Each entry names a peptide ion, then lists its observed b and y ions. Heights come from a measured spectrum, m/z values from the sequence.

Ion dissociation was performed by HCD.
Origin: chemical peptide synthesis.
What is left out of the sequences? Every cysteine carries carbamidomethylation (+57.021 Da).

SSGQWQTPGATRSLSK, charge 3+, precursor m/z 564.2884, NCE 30
```
147.113 <135> <y1+>
175.071 <368> <b2+>
232.093 <33> <b3+>
234.145 <32> <y2+>
360.151 <175> <b4+>
458.764 <657> <y9++>
509.288 <590> <y10++>
546.231 <102> <b5+>
573.317 <427> <y11++>
666.357 <999> <y12++>
691.410 <35> <y6+>
730.386 <84> <y13++>
758.897 <462> <y14++>
802.413 <98> <y15++>
819.468 <44> <y8+>
916.521 <633> <y9+>
1017.569 <242> <y10+>
```

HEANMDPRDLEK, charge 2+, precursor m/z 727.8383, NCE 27
```
147.113 <21> <y1+>
267.109 <298> <b2+>
276.155 <7> <y2+>
338.146 <45> <b3+>
389.239 <28> <y3+>
452.189 <27> <b4+>
504.266 <9> <y4+>
533.722 <8> <b9++>
583.229 <27> <b5+>
590.264 <9> <b10++>
594.788 <11> <y10++>
654.786 <75> <b11++>
659.309 <65> <y11++>
698.256 <820> <b6+>
757.420 <999> <y6+>
872.447 <19> <y7+>
951.410 <8> <b8+>
1003.488 <19> <y8+>
1066.437 <21> <b9+>
1117.531 <52> <y9+>
1179.521 <9> <b10+>
1188.568 <216> <y10+>
1308.564 <15> <b11+>
1317.610 <63> <y11+>
```

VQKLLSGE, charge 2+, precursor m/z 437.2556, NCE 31
```
148.060 <552> <y1+>
205.082 <471> <y2+>
228.134 <312> <b2+>
292.114 <283> <y3+>
356.229 <42> <b3+>
387.721 <24> <y7++>
405.198 <135> <y4+>
469.313 <155> <b4+>
518.282 <84> <y5+>
582.397 <71> <b5+>
646.377 <999> <y6+>
669.429 <28> <b6+>
726.451 <25> <b7+>
774.436 <369> <y7+>
```

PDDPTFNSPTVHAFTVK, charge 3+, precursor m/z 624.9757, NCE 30
```
147.113 <280> <y1+>
213.087 <462> <b2+>
246.181 <104> <y2+>
328.114 <999> <b3+>
347.229 <94> <y3+>
351.700 <150> <y6++>
401.235 <56> <y7++>
425.167 <57> <b4+>
451.758 <20> <y8++>
494.297 <154> <y4+>
500.285 <308> <y9++>
526.214 <214> <b5+>
543.801 <174> <y10++>
565.334 <254> <y5+>
600.822 <81> <y11++>
654.796 <23> <b12++>
673.283 <221> <b6+>
690.315 <47> <b13++>
702.393 <512> <y6+>
724.880 <75> <y13++>
773.407 <389> <y14++>
787.326 <164> <b7+>
801.462 <153> <y7+>
830.920 <96> <y15++>
874.358 <89> <b8+>
888.434 <59> <y16++>
902.509 <173> <y8+>
999.562 <628> <y9+>
1072.458 <20> <b10+>
1086.594 <231> <y10+>
1200.637 <212> <y11+>
1347.706 <68> <y12+>
1448.753 <19> <y13+>
```

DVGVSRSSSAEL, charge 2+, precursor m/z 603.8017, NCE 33
```
132.102 <652> <y1+>
215.103 <809> <b2+>
261.145 <113> <y2+>
272.124 <784> <b3+>
332.182 <26> <y3+>
371.193 <93> <b4+>
419.214 <15> <y4+>
438.215 <16> <b9++>
458.225 <15> <b5+>
614.326 <69> <b6+>
701.358 <32> <b7+>
749.379 <65> <y7+>
788.390 <93> <b8+>
836.411 <742> <y8+>
875.422 <161> <b9+>
935.479 <97> <y9+>
946.459 <496> <b10+>
992.501 <999> <y10+>
1075.501 <399> <b11+>
```

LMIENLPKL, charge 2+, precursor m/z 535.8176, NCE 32
```
132.102 <48> <y1+>
245.132 <462> <b2+>
260.197 <126> <y2+>
357.250 <948> <y3+>
358.216 <9> <b3+>
413.755 <20> <y7++>
470.270 <98> <b8++>
470.334 <100> <y4+>
487.258 <17> <b4+>
584.377 <193> <y5+>
601.301 <72> <b5+>
713.419 <362> <y6+>
826.503 <999> <y7+>
939.533 <24> <b8+>
957.544 <302> <y8+>
```

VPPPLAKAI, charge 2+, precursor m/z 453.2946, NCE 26
```
132.102 <16> <y1+>
197.128 <313> <b2+>
203.139 <26> <y2+>
294.181 <20> <b3+>
306.708 <46> <y6++>
331.234 <11> <y3+>
355.234 <310> <y7++>
387.747 <7> <b8++>
402.271 <8> <y4+>
403.760 <857> <y8++>
515.355 <5> <y5+>
575.355 <3> <b6+>
612.408 <122> <y6+>
703.450 <11> <b7+>
709.461 <999> <y7+>
774.487 <5> <b8+>
806.513 <41> <y8+>
```

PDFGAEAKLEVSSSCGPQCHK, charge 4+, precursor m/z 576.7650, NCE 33
```
147.113 <865> <y1+>
213.087 <999> <b2+>
284.172 <125> <y2+>
335.160 <87> <y5++>
360.155 <139> <b3+>
363.671 <330> <y6++>
417.177 <73> <b4+>
444.202 <302> <y3+>
487.203 <91> <y8++>
488.214 <140> <b5+>
529.761 <146> <b10++>
530.719 <106> <y9++>
574.235 <279> <y10++>
617.257 <213> <b6+>
623.769 <130> <y11++>
648.968 <102> <y18+++>
669.314 <644> <y5+>
688.290 <291> <y12++>
688.294 <291> <b7+>
697.991 <129> <y19+++>
726.335 <885> <y6+>
744.832 <359> <y13++>
886.366 <344> <y7+>
973.398 <408> <y8+>
1147.462 <262> <y10+>
```

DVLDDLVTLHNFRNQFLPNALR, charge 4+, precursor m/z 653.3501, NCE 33
```
175.119 <92> <y1+>
215.103 <231> <b2+>
328.187 <28> <b3+>
443.214 <61> <b4+>
542.959 <53> <y13+++>
570.336 <146> <y5+>
614.336 <44> <y15+++>
614.849 <32> <y10++>
647.359 <111> <y16+++>
685.053 <90> <y17+++>
688.383 <58> <y11++>
723.396 <96> <y18+++>
745.405 <225> <y12++>
761.738 <235> <y19+++>
799.433 <373> <y20+++>
813.934 <559> <y13++>
870.476 <249> <y14++>
921.000 <999> <y15++>
970.534 <342> <y16++>
1027.076 <65> <y17++>
1084.590 <73> <y18++>
1142.103 <56> <y19++>
```

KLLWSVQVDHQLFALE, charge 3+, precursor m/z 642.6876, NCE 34
```
148.060 <999> <y1+>
242.186 <40> <b2+>
261.145 <318> <y2+>
355.270 <61> <b3+>
428.258 <7> <b7++>
479.250 <5> <y4+>
541.350 <34> <b4+>
603.835 <63> <b10++>
628.382 <16> <b5+>
667.864 <343> <b11++>
720.393 <4> <y6+>
724.406 <287> <b12++>
727.450 <23> <b6+>
797.941 <157> <b13++>
833.459 <142> <b14++>
855.509 <12> <b7+>
890.001 <11> <b15++>
954.577 <8> <b8+>
1069.604 <19> <b9+>
1206.663 <23> <b10+>
```

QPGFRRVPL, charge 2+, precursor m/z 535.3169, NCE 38
```
132.102 <201> <y1+>
229.155 <999> <y2+>
371.709 <110> <b6++>
421.243 <85> <b7++>
422.761 <129> <y7++>
469.770 <408> <b8++>
471.288 <165> <y8++>
484.324 <135> <y4+>
844.515 <82> <y7+>
```

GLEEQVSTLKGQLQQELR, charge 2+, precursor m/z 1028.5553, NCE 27
```
175.119 <205> <y1+>
288.203 <94> <y2+>
417.246 <57> <y3+>
557.257 <64> <b5+>
656.325 <216> <b6+>
673.363 <87> <y5+>
700.896 <68> <y12++>
786.447 <74> <y6+>
814.460 <199> <y14++>
878.981 <274> <y15++>
914.505 <84> <y7+>
943.503 <182> <y16++>
957.489 <272> <b9+>
971.527 <999> <y8+>
1085.584 <71> <b10+>
1099.622 <416> <y9+>
1212.706 <67> <y10+>
1270.664 <71> <b12+>
1400.786 <342> <y12+>
```

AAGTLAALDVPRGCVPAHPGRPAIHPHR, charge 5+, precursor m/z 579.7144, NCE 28
```
143.081 <493> <b2+>
175.119 <152> <y1+>
200.103 <121> <b3+>
205.119 <13> <y3++>
273.648 <9> <y4++>
301.151 <145> <b4+>
379.884 <24> <y10+++>
409.231 <73> <y3+>
414.235 <89> <b5+>
414.235 <89> <y7++>
425.571 <52> <y11+++>
481.601 <155> <y13+++>
485.272 <22> <b6+>
569.323 <619> <y10++>
637.852 <92> <y11++>
671.359 <270> <y18+++>
673.371 <90> <y12++>
704.382 <422> <y19+++>
721.897 <258> <y13++>
722.385 <217> <b22+++>
742.724 <816> <y20+++>
775.411 <34> <b16++>
780.419 <704> <y21+++>
804.098 <999> <y22+++>
827.464 <51> <y7+>
827.777 <882> <y23+++>
829.445 <21> <b25+++>
865.471 <163> <y24+++>
```

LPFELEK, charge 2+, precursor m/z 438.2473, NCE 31
```
147.113 <163> <y1+>
211.144 <109> <b2+>
276.155 <41> <y2+>
333.179 <30> <y5++>
381.705 <999> <y6++>
389.239 <81> <y3+>
487.255 <70> <b4+>
518.282 <118> <y4+>
665.350 <282> <y5+>
762.403 <415> <y6+>
```